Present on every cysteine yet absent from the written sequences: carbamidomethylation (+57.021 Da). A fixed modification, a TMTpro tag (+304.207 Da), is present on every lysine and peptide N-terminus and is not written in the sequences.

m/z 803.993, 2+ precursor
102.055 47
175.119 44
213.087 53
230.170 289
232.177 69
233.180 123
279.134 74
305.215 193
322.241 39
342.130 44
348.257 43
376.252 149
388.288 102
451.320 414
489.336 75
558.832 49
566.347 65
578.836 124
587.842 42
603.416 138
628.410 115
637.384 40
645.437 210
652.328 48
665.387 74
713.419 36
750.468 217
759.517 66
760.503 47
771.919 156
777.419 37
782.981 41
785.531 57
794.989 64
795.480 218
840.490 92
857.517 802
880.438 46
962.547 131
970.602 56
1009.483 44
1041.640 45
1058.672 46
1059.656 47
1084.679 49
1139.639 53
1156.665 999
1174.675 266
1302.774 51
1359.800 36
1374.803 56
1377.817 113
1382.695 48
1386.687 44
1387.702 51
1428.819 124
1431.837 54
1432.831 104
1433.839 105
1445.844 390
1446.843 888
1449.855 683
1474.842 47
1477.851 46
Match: ALRPDLADK
ID confidence: very strong, 99%
Not ruled out: -
Explained intensity: 46%
Cleavages seen: 7 of 8
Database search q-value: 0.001
Species: Homo sapiens
Observed mass: 1605.971 Da
Identified fragments: internal PD (213.087), cleaved tag (305.215), a1+ (348.257), b1+ (376.252), y1+ (451.320), b2+ (489.336), y2+ (566.347), b8++ (578.836), b3-NH3+ (628.410), y3+ (637.384), b3+ (645.437), y4+ (750.468), p-H2O++ (794.989), p-NH3++ (795.480), b5-NH3+ (840.490), b5+ (857.517), y6+ (962.547), b6+ (970.602), b7+ (1041.640), b8-NH3+ (1139.639), b8+ (1156.665)

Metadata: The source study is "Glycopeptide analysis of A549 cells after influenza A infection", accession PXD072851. Conditions of this sample: organism: Homo sapiens; influenza A virus; strain: A549; material: cells; fraction: F14. Digestion protease: trypsin. Fragmentation: HCD.